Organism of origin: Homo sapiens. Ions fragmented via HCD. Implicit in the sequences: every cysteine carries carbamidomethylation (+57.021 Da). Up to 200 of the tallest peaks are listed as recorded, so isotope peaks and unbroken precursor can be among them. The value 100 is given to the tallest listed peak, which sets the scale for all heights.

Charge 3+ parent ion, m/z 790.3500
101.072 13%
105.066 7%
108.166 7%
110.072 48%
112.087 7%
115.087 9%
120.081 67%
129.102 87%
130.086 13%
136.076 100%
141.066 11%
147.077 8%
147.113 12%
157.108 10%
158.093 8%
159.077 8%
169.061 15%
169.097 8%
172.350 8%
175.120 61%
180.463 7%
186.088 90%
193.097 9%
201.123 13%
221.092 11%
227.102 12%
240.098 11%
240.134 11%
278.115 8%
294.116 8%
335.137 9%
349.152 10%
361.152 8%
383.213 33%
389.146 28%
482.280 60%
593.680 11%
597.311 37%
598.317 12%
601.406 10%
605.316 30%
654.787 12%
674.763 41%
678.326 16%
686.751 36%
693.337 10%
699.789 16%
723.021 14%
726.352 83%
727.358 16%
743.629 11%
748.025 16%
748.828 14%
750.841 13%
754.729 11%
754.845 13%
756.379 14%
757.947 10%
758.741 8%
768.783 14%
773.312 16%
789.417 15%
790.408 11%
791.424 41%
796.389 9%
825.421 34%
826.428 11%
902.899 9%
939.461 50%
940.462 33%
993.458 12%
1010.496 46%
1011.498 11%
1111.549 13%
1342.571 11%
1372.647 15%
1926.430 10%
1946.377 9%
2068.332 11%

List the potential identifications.
* ANYGFSNDGASSSTANVEDVHAR (0.99)

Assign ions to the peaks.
{"175.120": "y1", "383.213": "y3", "482.280": "y4", "597.311": "y5", "726.352": "y6", "825.421": "y7", "939.461": "y8", "1010.496": "y9", "1111.549": "y10", "1372.647": "y13", "750.841": "y15(2+)", "186.088": "b2", "349.152": "b3", "157.108": "y1-H2O", "993.458": "y9-NH3", "678.326": "y13-NH3(2+)", "169.061": "b2-NH3", "389.146": "b4-NH3", "158.093": "a2", "141.066": "internal-AS-H2O", "159.077": "internal-AS", "193.097": "internal-YG-CO", "221.092": "internal-YG", "278.115": "internal-NY", "335.137": "internal-NYG", "110.072": "imm(H)", "112.087": "imm(R-NH3)", "120.081": "imm(F)", "136.076": "imm(Y)", "598.317": "y5 M+1", "727.358": "y6 M+1", "826.428": "y7 M+1", "940.462": "y8 M+1", "1011.498": "y9 M+1"}

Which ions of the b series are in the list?
b2 and b3.

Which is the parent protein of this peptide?
17S U2 SnRNP complex component HTATSF1 (HTATSF1, O43719), residues 73 to 95.

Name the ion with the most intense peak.
The peak at m/z 136.076 comes from imm(Y), that is, the immonium ion of tyrosine.